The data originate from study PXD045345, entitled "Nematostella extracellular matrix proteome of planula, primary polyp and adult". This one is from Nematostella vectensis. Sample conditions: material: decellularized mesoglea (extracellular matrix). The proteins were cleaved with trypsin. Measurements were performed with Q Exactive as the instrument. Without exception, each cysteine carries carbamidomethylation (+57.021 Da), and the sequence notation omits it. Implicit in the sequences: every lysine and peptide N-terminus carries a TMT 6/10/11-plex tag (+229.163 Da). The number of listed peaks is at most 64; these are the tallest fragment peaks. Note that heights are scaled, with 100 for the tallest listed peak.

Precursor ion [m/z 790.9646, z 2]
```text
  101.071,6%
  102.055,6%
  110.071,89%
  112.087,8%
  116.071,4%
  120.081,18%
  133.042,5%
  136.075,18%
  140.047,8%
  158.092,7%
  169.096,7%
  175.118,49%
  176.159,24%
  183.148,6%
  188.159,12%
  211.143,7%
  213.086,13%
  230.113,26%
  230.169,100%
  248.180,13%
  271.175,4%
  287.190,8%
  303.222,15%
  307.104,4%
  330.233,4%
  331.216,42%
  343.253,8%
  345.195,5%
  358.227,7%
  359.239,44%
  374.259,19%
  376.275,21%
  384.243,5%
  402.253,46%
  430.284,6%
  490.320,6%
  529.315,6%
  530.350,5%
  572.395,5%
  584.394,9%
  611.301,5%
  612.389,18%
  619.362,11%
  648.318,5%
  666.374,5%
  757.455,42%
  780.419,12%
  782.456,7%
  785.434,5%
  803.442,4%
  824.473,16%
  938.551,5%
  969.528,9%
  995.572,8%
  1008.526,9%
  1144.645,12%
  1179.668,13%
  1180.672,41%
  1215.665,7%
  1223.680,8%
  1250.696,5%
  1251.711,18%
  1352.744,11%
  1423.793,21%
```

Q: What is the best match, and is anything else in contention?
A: TAPLPDLGIDAIR (confident, 99%)

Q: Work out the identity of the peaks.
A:
mz,ion
112.087,Imm-R-NH3
158.092,y1-NH3+
175.118,y1+
230.169,whole tag
271.175,y2-NH3+
303.222,a1+
331.216,b1+
359.239,y3+
374.259,a2+
384.243,b2-H2O+
402.253,b2+
584.394,a4+
611.301,internal-PDLGID
612.389,b4+
757.455,y7+
824.473,b6+
969.528,y9+
1179.668,y11+
1250.696,y12+

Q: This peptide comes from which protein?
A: Laminin subunit gamma-1 (NEMVEDRAFT_v1g119462, A7SIF3), residues 1255 to 1267.

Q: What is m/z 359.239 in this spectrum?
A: The peak at m/z 359.239 belongs to y3+, i.e. the last 3 residues (AIR), charge 1+.

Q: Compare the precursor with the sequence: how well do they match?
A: The deviation from the calculated m/z of 790.9641 is +0.6 ppm.